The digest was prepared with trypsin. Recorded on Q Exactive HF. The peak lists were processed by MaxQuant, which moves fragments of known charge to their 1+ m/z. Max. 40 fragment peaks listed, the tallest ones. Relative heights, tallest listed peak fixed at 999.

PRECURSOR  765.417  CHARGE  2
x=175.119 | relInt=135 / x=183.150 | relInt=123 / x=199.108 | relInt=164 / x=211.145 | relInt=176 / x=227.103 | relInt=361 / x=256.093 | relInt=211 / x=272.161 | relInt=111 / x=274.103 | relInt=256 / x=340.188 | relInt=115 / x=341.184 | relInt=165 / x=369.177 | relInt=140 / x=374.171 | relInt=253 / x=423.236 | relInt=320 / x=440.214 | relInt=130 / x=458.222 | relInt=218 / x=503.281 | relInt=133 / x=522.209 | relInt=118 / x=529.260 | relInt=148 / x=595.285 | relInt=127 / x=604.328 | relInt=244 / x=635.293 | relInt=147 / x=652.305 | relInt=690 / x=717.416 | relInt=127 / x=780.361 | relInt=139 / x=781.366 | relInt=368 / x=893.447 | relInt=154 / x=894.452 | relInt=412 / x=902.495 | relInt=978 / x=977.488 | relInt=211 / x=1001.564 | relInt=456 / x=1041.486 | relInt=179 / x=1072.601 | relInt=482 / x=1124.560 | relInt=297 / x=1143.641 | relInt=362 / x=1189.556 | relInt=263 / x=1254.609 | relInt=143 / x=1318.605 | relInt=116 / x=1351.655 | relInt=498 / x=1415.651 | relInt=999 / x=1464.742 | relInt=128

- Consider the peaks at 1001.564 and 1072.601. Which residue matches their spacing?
  Here the gap is 71.037, a match for alanine (A) with its residue mass of 71.037.

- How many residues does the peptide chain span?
  A total of 15 residues.

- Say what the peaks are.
  503.281 y4
604.328 y5 +T
717.416 y6 +I
423.236 y7^2+ +Q
902.495 y8 +G
1001.564 y9 +V
1072.601 y10 +A
1143.641 y11 +A
274.103 b3 +ADS
458.222 b5 +LA
529.260 b6 +A
256.093 b3-H2O
369.177 b4-H2O
440.214 b5-H2O
1124.560 b12-H2O
272.161 internal SLA

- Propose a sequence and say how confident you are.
  ADSLAAVGQITDQLK
Posterior probability: 90%
Also possible: -

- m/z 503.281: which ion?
  The ion y4 gives the peak at m/z 503.281; it corresponds to the last 4 residues (DQLK), charge 1+.

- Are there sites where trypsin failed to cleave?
  None present.